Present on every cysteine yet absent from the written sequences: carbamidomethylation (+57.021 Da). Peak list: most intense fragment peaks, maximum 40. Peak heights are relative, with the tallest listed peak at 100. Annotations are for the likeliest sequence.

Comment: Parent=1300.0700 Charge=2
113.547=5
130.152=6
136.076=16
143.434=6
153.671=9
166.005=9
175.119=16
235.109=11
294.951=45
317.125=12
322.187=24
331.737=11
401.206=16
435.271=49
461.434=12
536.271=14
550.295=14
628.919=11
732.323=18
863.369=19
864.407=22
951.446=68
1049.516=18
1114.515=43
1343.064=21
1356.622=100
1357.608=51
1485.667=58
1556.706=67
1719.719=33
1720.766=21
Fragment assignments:
- y1 +R, 175.119
- y2 +F, 322.187
- y3 +I, 435.271
- y4 +D, 550.295
- y7 +NAE, 864.407
- y8 +S, 951.446
- y9 +Y, 1114.515
- y12 +GGQ, 1356.622
- y13 +E, 1485.667
- y14 +A, 1556.706
- b2 +AY, 235.109
- b7-NH3, 732.323
- b8-NH3, 863.369
- ANM internal, 317.125
- TDLA internal, 401.206
- imm. Y, 136.076
Putative peptide: AYTDLANMYAEGGQYSNAEDIFR (0.99)
Elemental formula: C113H163N29O40S
Calculated mass: 2598.1333 Da
Precursor error: -3.0 ppm
Bonds covered: 11 of 22
Taxon: Homo sapiens
Neutral mass: 2598.125 Da
Order not shown by the fragments: A1-Y2, T3-Y9, G12-Q14, N17-E19

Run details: The origin of the sample is Homo sapiens. Frag. method: HCD.